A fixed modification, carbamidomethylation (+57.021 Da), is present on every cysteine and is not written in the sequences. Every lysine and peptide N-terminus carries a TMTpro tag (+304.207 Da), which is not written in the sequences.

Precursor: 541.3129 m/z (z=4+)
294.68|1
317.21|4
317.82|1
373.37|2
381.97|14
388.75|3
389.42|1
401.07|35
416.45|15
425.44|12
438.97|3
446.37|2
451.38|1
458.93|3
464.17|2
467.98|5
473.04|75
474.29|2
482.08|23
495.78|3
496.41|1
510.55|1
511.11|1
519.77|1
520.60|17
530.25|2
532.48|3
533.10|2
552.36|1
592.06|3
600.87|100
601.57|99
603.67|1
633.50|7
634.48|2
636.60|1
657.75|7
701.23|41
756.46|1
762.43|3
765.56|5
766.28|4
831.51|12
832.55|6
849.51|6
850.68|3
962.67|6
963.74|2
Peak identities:
* 381.97 = b4^2
* 401.07 = y8^3
* 425.44 = b5^2
* 482.08 = b6^2
* 520.60 = b2 or y2-H2O
* 592.06 = y8-H2O^2
* 600.87 = y8^2
* 633.50 = b3
* 634.48 = b3 isotope
* 657.75 = y9^2
* 701.23 = y10^2
* 762.43 = b4
* 765.56 = y11^2
* 831.51 = b5-H2O
* 849.51 = b5
* 850.68 = b5 isotope
* 962.67 = b6
* 963.74 = b6 isotope
ID: TNLESLPLVDTHSK (confidence 99%)
Mods: only the fixed ones
Elemental formula: C83[13C]14H162N20[15N]4O30
Monoisotopic mass: 2161.2240 Da
Precursor mass error: -0.7 ppm
Matched intensity: 55%
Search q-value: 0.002

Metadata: The sample material stems from Mus musculus. Sample conditions: material: retina; mixed conditions: nine mouse strains at 4, 12 and 18 months, both sexes, plus pooled carrier channel. Digestion enzyme: trypsin. Recorded with CID fragmentation (instrument: Orbitrap Eclipse). Fragments were measured at unit resolution, so match them within 0.5 m/z.